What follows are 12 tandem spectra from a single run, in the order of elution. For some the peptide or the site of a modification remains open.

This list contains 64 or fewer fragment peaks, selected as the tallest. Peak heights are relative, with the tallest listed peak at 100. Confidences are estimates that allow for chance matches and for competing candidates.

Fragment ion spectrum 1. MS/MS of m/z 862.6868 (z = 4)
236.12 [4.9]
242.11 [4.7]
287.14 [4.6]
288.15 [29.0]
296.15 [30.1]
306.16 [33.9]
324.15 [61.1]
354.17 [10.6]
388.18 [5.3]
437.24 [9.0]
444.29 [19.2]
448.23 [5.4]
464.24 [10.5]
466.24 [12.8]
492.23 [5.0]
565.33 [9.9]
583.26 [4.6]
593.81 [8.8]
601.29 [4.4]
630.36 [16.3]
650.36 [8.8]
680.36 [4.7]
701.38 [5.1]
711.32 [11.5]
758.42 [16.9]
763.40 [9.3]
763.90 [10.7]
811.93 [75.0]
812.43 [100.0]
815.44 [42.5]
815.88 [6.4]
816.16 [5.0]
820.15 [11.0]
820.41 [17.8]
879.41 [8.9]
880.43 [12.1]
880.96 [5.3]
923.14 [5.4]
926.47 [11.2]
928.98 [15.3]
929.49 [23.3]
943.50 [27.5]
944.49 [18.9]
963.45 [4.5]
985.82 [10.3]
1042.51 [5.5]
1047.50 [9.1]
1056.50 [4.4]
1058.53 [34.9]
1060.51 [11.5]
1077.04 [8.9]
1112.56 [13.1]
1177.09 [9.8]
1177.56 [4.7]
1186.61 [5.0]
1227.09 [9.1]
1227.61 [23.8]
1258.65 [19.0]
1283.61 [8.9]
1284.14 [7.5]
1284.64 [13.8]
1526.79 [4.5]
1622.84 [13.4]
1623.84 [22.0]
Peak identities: y4 = 444.29 | y6 = 630.36 | y7 = 701.38 | y8 = 758.42 | y9 = 815.44 | y10 = 943.50 | y11 = 1058.53 | y12 = 1186.61 | y12^2 = 593.81 | y13^2 = 650.36 | y15^2 = 763.40 | y16 = 1622.84 | y16^2 = 811.93 | y18^2 = 928.98 | y24^2 = 1227.09 | b3 = 306.16 | b4 = 492.23 | b8 = 879.41 | y10-17 = 926.47 | b3-18 = 288.15 | a4 = 464.24 | int(SAQ) = 287.14 | int(HW-28) = 296.15 | int(HW) = 324.15 | int(TSAQ) = 388.18 | int(PPEI) = 437.24 | int(PPEIKD) = 680.36 | y15^2 13C = 763.90 | y16^2 13C = 812.43 | y18^2 13C = 929.49 | y16 13C = 1623.84
Peptide candidates:
1. APHWTSAQLTEASAHPHPPEIKDQGGAGEGLVR via the M+3 peak, probability 98%
Mods: none | Cleavages seen: 16 of 32 | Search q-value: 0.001 | Taxon: Felis catus

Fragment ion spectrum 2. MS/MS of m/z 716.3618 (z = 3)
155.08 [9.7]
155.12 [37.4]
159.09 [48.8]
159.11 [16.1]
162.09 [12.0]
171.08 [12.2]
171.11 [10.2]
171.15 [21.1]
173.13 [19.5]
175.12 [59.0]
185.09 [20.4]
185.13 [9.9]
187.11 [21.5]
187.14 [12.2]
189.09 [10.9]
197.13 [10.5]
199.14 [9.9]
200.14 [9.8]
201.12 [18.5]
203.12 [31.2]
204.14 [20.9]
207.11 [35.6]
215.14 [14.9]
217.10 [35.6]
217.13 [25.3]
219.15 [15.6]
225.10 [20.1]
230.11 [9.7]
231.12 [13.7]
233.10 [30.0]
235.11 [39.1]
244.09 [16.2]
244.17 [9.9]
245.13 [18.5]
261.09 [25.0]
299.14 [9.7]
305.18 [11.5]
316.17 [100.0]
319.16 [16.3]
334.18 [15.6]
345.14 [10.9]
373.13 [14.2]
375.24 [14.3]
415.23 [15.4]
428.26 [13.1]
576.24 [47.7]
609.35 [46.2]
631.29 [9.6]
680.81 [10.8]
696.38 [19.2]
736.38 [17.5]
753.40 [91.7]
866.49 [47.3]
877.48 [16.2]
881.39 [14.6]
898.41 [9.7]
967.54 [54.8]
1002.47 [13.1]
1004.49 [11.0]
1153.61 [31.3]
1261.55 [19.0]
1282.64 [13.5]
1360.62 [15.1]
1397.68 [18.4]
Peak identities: y1 = 175.12 | y3 = 375.24 | y5 = 609.35 | y5^2 = 305.18 | y6 = 696.38 | y7 = 753.40 | y8 = 866.49 | y9 = 967.54 | y10 = 1153.61 | y12 = 1397.68 | b2 = 235.11 | b3 = 334.18 | y7-17 = 736.38 | b2-18 = 217.10 | b3-18 = 316.17 | b4-18 = 415.23 | a2 = 207.11 | int(SV-28) = 159.11 | int(ST-18) = 171.08 | int(LG) = 171.11 | int(VV-28) = 171.15 | int(SL-28) = 173.13 | int(SP) = 185.09 | int(SV) = 187.11 | int(TL-28) = 187.14 | int(ST) = 189.09 | int(TL-18) = 197.13 | int(VV) = 199.14 | int(SL) = 201.12 | int(TL) = 215.14 | int(HS) = 225.10 | int(TQ) = 230.11 | int(QD) = 244.09 | int(TQD) = 345.14 | immonium W = 159.09
Peptide candidates:
1. FSVVSTQDEWTLGSPHSLR via the M+1 peak, probability 98%
Mods: none | Cleavages seen: 11 of 18 | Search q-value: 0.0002 | Taxon: Felis catus

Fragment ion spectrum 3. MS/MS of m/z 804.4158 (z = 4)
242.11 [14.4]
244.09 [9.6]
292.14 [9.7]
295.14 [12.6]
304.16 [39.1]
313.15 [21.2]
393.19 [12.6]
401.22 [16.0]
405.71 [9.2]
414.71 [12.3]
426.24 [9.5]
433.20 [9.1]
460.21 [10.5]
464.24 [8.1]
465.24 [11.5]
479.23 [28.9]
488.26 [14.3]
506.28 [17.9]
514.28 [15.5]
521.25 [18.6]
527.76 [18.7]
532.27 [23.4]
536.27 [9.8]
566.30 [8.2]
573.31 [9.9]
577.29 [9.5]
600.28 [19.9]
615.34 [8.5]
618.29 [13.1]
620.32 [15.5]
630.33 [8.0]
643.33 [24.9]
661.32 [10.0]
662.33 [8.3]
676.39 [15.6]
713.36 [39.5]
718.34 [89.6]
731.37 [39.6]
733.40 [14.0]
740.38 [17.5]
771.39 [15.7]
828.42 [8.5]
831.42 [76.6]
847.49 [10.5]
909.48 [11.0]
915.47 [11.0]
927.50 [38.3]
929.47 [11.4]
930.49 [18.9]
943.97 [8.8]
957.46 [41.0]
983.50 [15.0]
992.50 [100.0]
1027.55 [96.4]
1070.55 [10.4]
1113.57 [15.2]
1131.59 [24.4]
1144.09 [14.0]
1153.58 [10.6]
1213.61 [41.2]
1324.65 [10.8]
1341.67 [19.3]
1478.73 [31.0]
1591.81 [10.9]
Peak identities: y2 = 304.16 | y3 = 433.20 | y4 = 532.27 | y5 = 661.32 | y6 = 718.34 | y7 = 831.42 | y8 = 930.49 | y9 = 1027.55 | y9^2 = 514.28 | y11 = 1213.61 | y12 = 1341.67 | y13 = 1478.73 | y14 = 1591.81 | y16^2 = 915.47 | y17^2 = 943.97 | y18^2 = 992.50 | y20^2 = 1070.55 | y21^2 = 1144.09 | b5 = 573.31 | b6 = 630.33 | b7 = 731.37 | b9 = 927.50 | b11 = 1131.59 | y12-17 = 1324.65 | y12-18^2 = 662.33 | y18-18^2 = 983.50 | b7-18 = 713.36 | b9-18 = 909.48 | b11-18 = 1113.57 | int(PGH) = 292.14 | int(PSQ-18) = 295.14 | int(PSQ) = 313.15 | int(PGHT) = 393.19 | int(PVFG) = 401.22 | int(PGHTL) = 506.28 | int(PSQFGT) = 618.29 | int(PGHTLH) = 643.33
Peptide candidates:
1. LPSQFGTPVFGVPGHTLHQGEPVLGEVEER via the M+1 peak, probability 95%
Mods: none | Cleavages seen: 21 of 29 | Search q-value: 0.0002 | Taxon: Felis catus

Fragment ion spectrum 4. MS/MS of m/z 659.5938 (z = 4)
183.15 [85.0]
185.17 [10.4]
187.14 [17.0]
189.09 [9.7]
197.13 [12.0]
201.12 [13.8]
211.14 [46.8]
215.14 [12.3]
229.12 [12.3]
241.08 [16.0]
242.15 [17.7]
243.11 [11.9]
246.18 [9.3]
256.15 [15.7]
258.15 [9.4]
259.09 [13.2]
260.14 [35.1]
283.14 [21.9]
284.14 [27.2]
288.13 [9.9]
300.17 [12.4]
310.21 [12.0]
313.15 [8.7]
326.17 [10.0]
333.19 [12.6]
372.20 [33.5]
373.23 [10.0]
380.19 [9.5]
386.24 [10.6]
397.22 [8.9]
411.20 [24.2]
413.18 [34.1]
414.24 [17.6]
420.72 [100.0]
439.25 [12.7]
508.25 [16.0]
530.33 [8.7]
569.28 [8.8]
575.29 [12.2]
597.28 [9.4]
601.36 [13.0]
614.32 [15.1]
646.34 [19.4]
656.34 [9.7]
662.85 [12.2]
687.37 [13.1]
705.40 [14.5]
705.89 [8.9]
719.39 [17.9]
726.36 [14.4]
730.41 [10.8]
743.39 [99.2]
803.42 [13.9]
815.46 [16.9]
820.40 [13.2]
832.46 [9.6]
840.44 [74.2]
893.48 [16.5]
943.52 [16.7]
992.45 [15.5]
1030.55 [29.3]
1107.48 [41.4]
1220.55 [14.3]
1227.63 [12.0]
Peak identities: y2 = 333.19 | y4 = 575.29 | y5 = 646.34 | y6 = 743.39 | y6^2 = 372.20 | y7 = 840.44 | y7^2 = 420.72 | b2 = 260.14 | b3 = 373.23 | b5 = 687.37 | b6 = 815.46 | b9 = 1227.63 | b9^2 = 614.32 | b10^2 = 662.85 | b11^2 = 719.39 | b17^2 = 1030.55 | y6-17 = 726.36 | int(PL-28) = 183.15 | int(VE-28) = 201.12 | int(PL) = 211.14 | int(VE) = 229.12 | int(EE-18) = 241.08 | int(NQ) = 243.11 | int(PW-28) = 256.15 | int(EE) = 259.09 | int(PAN) = 283.14 | int(PW) = 284.14 | int(PLV) = 310.21 | int(PPAN) = 380.19 | int(PANQ) = 411.20 | int(PWE) = 413.18 | int(EPLV) = 439.25 | int(PANQW) = 597.28
Peptide candidates:
1. KMIQWKPWEPLVEEPPANQWK via the M+1 peak, probability 99%
Mods: none | Cleavages seen: 12 of 20 | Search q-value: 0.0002 | Taxon: Felis catus

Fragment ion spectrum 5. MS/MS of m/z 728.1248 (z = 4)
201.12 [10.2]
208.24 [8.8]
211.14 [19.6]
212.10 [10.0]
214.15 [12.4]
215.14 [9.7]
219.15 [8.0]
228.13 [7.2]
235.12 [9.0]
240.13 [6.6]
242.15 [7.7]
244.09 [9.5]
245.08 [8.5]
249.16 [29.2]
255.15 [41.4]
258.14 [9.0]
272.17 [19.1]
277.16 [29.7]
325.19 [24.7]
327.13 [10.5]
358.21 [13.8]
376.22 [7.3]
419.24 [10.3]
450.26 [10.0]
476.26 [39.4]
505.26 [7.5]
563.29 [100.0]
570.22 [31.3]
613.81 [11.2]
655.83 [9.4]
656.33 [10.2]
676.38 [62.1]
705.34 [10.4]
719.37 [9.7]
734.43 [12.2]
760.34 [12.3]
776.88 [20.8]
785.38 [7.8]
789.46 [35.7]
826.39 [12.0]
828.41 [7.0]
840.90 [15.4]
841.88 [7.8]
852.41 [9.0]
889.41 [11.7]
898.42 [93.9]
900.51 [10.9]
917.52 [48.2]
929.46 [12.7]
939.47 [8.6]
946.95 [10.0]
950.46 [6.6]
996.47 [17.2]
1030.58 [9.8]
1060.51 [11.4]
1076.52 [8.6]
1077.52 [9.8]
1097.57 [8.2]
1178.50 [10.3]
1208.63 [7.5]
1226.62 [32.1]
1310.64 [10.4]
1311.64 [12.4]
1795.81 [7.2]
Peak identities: y2 = 272.17 | y3 = 419.24 | y4 = 476.26 | y5 = 563.29 | y6 = 676.38 | y7 = 789.46 | y8 = 917.52 | y20^2 = 1077.52 | b2 = 277.16 | b3 = 376.22 | b4 = 505.26 | b9 = 1097.57 | b10 = 1226.62 | b10^2 = 613.81 | b13^2 = 719.37 | b14^2 = 776.88 | b15^2 = 840.90 | b16^2 = 898.42 | b17^2 = 946.95 | b18^2 = 996.47 | b19^2 = 1060.51 | y2-17 = 255.15 | y8-18^2 = 450.26 | b3-18 = 358.21 | b16-18^2 = 889.41 | b24-17^2 = 1310.64 | a2 = 249.16 | int(LS) = 201.12 | int(PGG) = 212.10 | int(QL-28) = 214.15 | int(VQ) = 228.13 | int(LSG-18) = 240.13 | int(QL) = 242.15 | int(DQ) = 244.09 | int(LSG) = 258.14 | int(PVQ) = 325.19 | int(PGGD) = 327.13 | int(PGGDQD) = 570.22
Peptide candidates:
1. LYVELHRGEEPGGDQDPVQLLSGFPR via the M+1 peak, probability 99%
Mods: none | Cleavages seen: 18 of 25 | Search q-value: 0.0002 | Taxon: Felis catus

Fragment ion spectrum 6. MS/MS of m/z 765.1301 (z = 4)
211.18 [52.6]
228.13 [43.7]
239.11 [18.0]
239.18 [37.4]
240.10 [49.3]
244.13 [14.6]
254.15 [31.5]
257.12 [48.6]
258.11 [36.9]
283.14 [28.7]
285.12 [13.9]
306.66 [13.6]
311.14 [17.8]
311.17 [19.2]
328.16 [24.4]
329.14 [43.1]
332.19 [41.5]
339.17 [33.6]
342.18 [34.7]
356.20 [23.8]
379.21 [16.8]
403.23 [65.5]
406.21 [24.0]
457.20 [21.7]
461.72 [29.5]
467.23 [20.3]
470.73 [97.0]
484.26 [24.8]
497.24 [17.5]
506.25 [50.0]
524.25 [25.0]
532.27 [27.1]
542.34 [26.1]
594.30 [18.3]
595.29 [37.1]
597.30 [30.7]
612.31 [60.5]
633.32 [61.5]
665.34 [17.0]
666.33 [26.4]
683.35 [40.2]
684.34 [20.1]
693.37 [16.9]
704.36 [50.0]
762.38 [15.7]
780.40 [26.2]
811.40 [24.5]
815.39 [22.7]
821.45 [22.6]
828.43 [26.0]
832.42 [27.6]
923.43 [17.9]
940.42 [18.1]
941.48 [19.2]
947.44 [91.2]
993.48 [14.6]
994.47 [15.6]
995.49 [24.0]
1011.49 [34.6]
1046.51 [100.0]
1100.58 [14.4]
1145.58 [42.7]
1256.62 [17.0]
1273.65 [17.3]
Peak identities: y3 = 332.19 | y4 = 403.23 | y5 = 532.27 | y6 = 633.32 | y7 = 704.36 | y8 = 832.42 | y9 = 947.44 | y10 = 1046.51 | y11 = 1145.58 | y12 = 1273.65 | b2 = 257.12 | b3 = 356.20 | b6 = 612.31 | b7 = 683.35 | b8 = 811.40 | b10 = 1011.49 | y8-17 = 815.39 | y12-17 = 1256.62 | b2-18 = 239.11 | b2-17 = 240.10 | b3-17 = 339.17 | b5-17 = 524.25 | b6-18 = 594.30 | b6-17 = 595.29 | b7-18 = 665.34 | b7-17 = 666.33 | b9-17 = 923.43 | b10-18 = 993.48 | b10-17 = 994.47 | int(QV) = 228.13 | int(TAA) = 244.13 | int(QE) = 258.11 | int(AQQ) = 328.16 | int(AQE) = 329.14
Peptide candidates:
1. QQVQGAAQEAVTAAGSSAQQVVDQATEAGQK via the M+1 peak, probability 98%
Mods: none | Cleavages seen: 16 of 30 | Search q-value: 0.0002 | Taxon: Felis catus

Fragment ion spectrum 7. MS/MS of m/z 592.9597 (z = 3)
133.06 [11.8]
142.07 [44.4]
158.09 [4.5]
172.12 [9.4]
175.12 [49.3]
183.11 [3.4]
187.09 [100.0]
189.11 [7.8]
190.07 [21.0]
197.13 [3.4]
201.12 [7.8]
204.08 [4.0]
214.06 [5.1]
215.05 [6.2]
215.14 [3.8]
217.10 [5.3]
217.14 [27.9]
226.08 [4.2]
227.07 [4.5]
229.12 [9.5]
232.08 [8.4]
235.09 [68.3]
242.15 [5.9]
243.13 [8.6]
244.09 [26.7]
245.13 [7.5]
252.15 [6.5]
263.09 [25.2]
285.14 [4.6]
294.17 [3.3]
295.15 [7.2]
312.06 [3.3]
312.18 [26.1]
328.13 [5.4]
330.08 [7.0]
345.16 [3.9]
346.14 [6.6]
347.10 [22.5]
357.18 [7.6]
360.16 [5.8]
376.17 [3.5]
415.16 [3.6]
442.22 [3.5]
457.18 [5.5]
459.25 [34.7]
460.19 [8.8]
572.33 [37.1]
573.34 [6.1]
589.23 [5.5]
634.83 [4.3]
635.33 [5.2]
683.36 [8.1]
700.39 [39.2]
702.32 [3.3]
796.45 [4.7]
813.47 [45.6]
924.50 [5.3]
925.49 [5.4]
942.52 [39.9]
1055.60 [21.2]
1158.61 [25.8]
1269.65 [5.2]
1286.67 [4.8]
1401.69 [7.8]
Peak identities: y1 = 175.12 | y2 = 312.18 | y3 = 459.25 | y4 = 572.33 | y5 = 700.39 | y6 = 813.47 | y7 = 942.52 | y8 = 1055.60 | y9 = 1158.61 | y10 = 1286.67 | y11 = 1401.69 | b2 = 263.09 | b3 = 376.17 | y1-17 = 158.09 | y2-18 = 294.17 | y2-17 = 295.15 | y3-17 = 442.22 | y5-17 = 683.36 | y6-17 = 796.45 | y7-18 = 924.50 | y7-17 = 925.49 | y10-17 = 1269.65 | y10-18^2 = 634.83 | y10-17^2 = 635.33 | a2 = 235.09 | int(CL-28) = 189.11 | int(LD-28) = 201.12 | int(QC-28) = 204.08 | int(LE-28) = 215.14 | int(CL) = 217.10 | int(ML-28) = 217.14 | int(LD) = 229.12 | int(QC) = 232.08 | int(LQ) = 242.15 | int(LE) = 243.13 | int(DQ) = 244.09 | int(ML) = 245.13 | int(FH) = 285.14 | int(CLE-18) = 328.13 | int(QCL) = 345.16 | int(CLE) = 346.14 | int(DQC) = 347.10 | int(LDQ) = 357.18 | int(MLD) = 360.16 | int(LDQC) = 460.19
Peptide candidates:
1. MMLDQCLELQLFHR, probability 99%
Mods: none | Cleavages seen: 12 of 13 | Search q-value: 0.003 | Taxon: Felis catus

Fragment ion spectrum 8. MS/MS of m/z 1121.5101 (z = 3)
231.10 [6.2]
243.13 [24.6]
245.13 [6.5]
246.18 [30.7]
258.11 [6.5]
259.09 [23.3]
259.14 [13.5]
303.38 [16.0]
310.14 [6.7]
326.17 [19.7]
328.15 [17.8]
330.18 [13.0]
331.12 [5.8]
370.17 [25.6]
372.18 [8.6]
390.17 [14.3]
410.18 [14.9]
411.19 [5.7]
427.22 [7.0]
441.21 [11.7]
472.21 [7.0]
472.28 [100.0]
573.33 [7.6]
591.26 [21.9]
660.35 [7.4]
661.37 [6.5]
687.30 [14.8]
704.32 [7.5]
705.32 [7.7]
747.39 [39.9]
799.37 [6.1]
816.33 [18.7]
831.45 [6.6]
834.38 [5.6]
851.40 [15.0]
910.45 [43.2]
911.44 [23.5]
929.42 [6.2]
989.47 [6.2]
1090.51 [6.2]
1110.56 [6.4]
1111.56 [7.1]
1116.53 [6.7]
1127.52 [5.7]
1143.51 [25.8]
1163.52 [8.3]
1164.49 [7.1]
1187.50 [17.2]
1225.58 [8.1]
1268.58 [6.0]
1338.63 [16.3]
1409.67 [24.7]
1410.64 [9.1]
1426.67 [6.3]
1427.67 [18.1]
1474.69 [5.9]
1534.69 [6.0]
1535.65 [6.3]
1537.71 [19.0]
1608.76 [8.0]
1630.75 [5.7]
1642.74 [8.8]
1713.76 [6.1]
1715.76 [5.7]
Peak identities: y2 = 246.18 | y4 = 472.28 | y5 = 573.33 | y6 = 660.35 | y7 = 747.39 | y8 = 910.45 | y10 = 1110.56 | y11 = 1225.58 | y13 = 1426.67 | y15 = 1642.74 | y16 = 1713.76 | b10 = 1163.52 | b13 = 1534.69 | y13-17 = 1409.67 | y13-17^2 = 705.32 | y14-18 = 1537.71 | y20-18^2 = 1090.51 | b3-18 = 330.18 | int(PET-18) = 310.14 | int(PEV) = 326.17 | int(PET) = 328.15 | int(EEL) = 372.18 | int(TPEV) = 427.22 | y10 13C = 1111.56 | y13 13C = 1427.67
Peptide candidates:
1. ISFPETTEEELEEIASENSDSIYSSTPEVK via the M+2 peak, probability 85%
2. none of these, probability 15%
Mods: none | Cleavages seen: 13 of 29 | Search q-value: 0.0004 | Taxon: Felis catus

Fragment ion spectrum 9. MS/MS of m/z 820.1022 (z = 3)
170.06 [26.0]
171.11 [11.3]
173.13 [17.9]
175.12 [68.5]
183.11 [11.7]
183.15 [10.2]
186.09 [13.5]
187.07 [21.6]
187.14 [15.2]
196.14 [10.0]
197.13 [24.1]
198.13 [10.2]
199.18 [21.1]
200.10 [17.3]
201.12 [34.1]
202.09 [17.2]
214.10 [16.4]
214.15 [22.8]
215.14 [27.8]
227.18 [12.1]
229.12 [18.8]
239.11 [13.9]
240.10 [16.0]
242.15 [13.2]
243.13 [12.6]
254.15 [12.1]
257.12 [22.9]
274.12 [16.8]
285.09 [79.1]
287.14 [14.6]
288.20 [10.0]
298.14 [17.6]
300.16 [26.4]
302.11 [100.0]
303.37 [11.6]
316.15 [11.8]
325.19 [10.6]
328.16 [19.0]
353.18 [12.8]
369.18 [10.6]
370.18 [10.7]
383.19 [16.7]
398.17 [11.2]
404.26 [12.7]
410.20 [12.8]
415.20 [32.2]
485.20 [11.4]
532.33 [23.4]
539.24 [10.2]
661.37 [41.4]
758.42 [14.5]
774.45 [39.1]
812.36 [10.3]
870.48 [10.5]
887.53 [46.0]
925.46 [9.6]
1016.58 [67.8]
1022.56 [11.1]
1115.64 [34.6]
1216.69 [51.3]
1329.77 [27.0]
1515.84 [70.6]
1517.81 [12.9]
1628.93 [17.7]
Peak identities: y1 = 175.12 | y3 = 404.26 | y4 = 532.33 | y5 = 661.37 | y6 = 774.45 | y7 = 887.53 | y8 = 1016.58 | y9 = 1115.64 | y10 = 1216.69 | y11 = 1329.77 | y13 = 1515.84 | y13^2 = 758.42 | y14 = 1628.93 | b2 = 302.11 | b3 = 415.20 | y15-17^2 = 870.48 | b7-17 = 812.36 | a2 = 274.12 | int(IG) = 171.11 | int(LS-28) = 173.13 | int(LS-18) = 183.11 | int(GE) = 187.07 | int(LT-28) = 187.14 | int(LT-18) = 197.13 | int(LI-28) = 199.18 | int(AQ) = 200.10 | int(LS) = 201.12 | int(QI-28) = 214.15 | int(LT) = 215.14 | int(LI) = 227.18 | int(DL) = 229.12 | int(QI) = 242.15 | int(EL) = 243.13 | int(QQ) = 257.12 | int(SAQ) = 287.14 | int(IGE) = 300.16 | int(DLS) = 316.15 | int(AQQ) = 328.16
Peptide candidates:
1. WDLSAQQIGELTVELIEQTKR via the M+1 peak, probability 60%
2. WDLSAQ[+0.9840]QIGELTVELIEQTKR, probability 20%
3. WDLSAQQ[+0.9840]IGELTVELIEQTKR, probability 20%
Taxon: Felis catus

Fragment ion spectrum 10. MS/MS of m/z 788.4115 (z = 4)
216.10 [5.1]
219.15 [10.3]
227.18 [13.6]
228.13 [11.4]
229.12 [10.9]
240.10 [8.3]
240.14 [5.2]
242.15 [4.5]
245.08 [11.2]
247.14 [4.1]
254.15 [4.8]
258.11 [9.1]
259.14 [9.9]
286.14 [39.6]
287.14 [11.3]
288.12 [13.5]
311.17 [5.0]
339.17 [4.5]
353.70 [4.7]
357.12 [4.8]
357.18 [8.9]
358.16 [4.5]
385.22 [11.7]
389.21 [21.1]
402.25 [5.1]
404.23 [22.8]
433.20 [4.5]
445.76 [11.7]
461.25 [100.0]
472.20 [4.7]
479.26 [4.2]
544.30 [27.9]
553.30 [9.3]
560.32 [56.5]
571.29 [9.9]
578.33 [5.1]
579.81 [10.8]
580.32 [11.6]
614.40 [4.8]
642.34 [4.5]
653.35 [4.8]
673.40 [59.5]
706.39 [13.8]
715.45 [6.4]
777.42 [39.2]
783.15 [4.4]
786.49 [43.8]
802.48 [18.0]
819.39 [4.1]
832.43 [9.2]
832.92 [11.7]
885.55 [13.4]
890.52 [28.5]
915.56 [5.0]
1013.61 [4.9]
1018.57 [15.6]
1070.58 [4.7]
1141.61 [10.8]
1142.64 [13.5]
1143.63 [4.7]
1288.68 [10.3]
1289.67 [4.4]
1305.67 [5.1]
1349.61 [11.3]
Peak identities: y4 = 404.23 | y5 = 461.25 | y6 = 560.32 | y7 = 673.40 | y8 = 786.49 | y9 = 885.55 | y10 = 1013.61 | y11 = 1142.64 | b3 = 254.15 | b6 = 578.33 | b7 = 706.39 | b8 = 777.42 | b9 = 890.52 | b10 = 1018.57 | b13 = 1305.67 | y2-17 = 259.14 | int(QS) = 216.10 | int(IL) = 227.18 | int(VQ) = 228.13 | int(LD) = 229.12 | int(EQ-18) = 240.10 | int(LQ) = 242.15 | int(DE) = 245.08 | int(EQ) = 258.11 | int(SAE) = 288.12 | int(VEQ-18) = 339.17 | int(VEQ) = 357.18 | int(LDE) = 358.16 | int(NLDE) = 472.20 | int(PGPVQ) = 479.26
Peptide candidates:
1. VPGPVQQALQSAEMNLDEVEQVILVGGATR via the M+2 peak, probability 60%
2. VPGPVQQALQSAEMN[+0.9840]LDEVEQVILVGGATR via the M+1 peak, probability 35%
Taxon: Felis catus

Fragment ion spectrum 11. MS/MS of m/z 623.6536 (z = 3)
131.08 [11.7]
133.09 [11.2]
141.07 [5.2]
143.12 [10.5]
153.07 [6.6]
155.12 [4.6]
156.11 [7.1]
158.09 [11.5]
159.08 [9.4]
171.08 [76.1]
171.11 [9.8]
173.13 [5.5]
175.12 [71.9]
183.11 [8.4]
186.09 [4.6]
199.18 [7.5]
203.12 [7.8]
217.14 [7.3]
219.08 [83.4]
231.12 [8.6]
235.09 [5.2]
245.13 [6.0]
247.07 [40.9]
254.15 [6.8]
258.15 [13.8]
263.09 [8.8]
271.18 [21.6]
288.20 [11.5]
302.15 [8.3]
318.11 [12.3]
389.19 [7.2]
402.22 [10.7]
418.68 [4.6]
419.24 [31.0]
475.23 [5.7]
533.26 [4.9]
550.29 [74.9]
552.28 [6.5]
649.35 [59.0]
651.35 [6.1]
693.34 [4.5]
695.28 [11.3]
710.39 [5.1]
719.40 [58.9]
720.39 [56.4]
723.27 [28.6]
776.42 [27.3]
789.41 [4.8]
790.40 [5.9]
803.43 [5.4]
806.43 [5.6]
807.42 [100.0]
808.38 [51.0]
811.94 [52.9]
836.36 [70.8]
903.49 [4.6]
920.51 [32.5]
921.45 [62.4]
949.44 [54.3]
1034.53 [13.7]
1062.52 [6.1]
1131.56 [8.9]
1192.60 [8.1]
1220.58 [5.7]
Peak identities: no ion series assigned
Peptide candidates: not identified

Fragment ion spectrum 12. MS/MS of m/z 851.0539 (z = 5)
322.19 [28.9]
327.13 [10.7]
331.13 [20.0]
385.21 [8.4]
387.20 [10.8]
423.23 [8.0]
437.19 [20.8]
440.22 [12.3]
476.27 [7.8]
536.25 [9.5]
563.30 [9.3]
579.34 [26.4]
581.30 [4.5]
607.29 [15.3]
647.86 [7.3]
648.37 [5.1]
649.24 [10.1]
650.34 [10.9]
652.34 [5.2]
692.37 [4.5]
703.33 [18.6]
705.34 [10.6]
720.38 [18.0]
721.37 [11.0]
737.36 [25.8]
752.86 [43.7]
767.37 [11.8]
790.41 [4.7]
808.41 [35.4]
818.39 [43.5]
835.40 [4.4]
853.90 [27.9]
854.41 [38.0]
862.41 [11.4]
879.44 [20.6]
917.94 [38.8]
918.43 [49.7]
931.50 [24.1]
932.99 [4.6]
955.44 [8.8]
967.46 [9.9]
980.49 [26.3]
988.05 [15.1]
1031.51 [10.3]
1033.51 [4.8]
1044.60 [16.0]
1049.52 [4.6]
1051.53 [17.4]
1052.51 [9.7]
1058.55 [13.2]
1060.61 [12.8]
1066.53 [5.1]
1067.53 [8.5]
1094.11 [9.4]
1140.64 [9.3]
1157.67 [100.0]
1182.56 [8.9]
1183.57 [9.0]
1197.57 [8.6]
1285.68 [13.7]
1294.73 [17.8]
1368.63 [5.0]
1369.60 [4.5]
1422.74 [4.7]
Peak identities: y9 = 1060.61 | y10 = 1157.67 | y10^2 = 579.34 | y11 = 1294.73 | y11^2 = 647.86 | y15^2 = 931.50 | y16^2 = 988.05 | y17^2 = 1044.60 | y18^2 = 1094.11 | b3 = 322.19 | b4 = 423.23 | b6 = 581.30 | b7 = 652.34 | b8 = 767.37 | b10 = 1066.53 | b13^2 = 703.33 | b14^2 = 752.86 | b15^2 = 818.39 | b16^2 = 853.90 | b17^2 = 917.94 | b18^2 = 967.46 | b19^2 = 1031.51 | y10-17 = 1140.64 | b6-18 = 563.30 | int(YY) = 327.13 | int(LYY) = 440.22 | b16^2 13C = 854.41 | b17^2 13C = 918.43 | b10 13C = 1067.53
Peptide candidates:
1. AHLTSAADIWSHDVMAQVQVLLYYLQHPPISFAELKR via the M+3 peak, probability 98%
Mods: none | Cleavages seen: 19 of 36 | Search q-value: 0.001 | Taxon: Felis catus

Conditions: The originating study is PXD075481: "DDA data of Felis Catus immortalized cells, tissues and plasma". The biological material was derived from Felis catus. Tissue homogenized in 8 M urea, reduced (TCEP), alkylated (iodoacetamide), trypsin digested, C18 cleaned; nanoLC DDA on Q Exactive HF, mostly 4 h gradients, three replicate runs per tissue. Sample conditions: material: brain tissue; health: healthy. Digestion of the proteins employed trypsin. Instrument = Q Exactive HF; fragmentation = HCD.